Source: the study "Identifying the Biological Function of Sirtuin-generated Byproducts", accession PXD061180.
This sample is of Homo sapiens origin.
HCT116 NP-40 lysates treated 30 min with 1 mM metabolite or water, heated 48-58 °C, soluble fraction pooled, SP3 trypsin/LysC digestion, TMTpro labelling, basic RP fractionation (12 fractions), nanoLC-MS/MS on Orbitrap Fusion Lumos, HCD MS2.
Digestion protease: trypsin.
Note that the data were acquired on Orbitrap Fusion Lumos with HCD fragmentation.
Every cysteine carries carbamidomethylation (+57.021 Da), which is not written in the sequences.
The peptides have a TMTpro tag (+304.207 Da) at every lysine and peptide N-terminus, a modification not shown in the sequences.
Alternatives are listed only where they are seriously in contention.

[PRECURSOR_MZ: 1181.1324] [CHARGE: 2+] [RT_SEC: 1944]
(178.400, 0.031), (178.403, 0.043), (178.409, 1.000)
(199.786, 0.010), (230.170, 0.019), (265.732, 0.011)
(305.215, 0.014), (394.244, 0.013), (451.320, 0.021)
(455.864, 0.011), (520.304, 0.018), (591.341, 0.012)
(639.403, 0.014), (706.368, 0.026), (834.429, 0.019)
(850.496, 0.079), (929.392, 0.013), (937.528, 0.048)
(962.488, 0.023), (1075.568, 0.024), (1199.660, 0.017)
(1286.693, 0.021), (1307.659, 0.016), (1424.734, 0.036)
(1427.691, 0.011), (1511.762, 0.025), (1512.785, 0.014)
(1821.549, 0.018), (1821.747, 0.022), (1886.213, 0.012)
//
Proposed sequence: SQAN[Deamidated]GAGALSYVSPNTSK
Chance of being right: 0.99
Lower-ranked matches: none close
Modifications: deamidation on N4 | Formula: C89[13C]14H167N23[15N]4O35 | Monoisotopic mass: 2360.2469 Da | Intensity explained: 25% | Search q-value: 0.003 | Source protein: Poly(A)-specific ribonuclease PARN (PARN, O95453) | Protein positions: 151-168 | Protein's organism: Homo sapiens | Neutral mass: 2360.250 Da | Order taken from the database: S1-Q2, G5-A6, G7-A8, Y11-V12, P14-N15, T16-S17
Peak labels: 451.320 (y1), 639.403 (y3), 850.496 (y5), 937.528 (y6), 1199.660 (y8), 1286.693 (y9), 520.304 (b2), 591.341 (b3), 706.368 (b4), 834.429 (b6), 962.488 (b8), 1075.568 (b9), 1424.734 (b12), 1511.762 (b13), 1307.659 (b11-H2O), 305.215 (intact tag)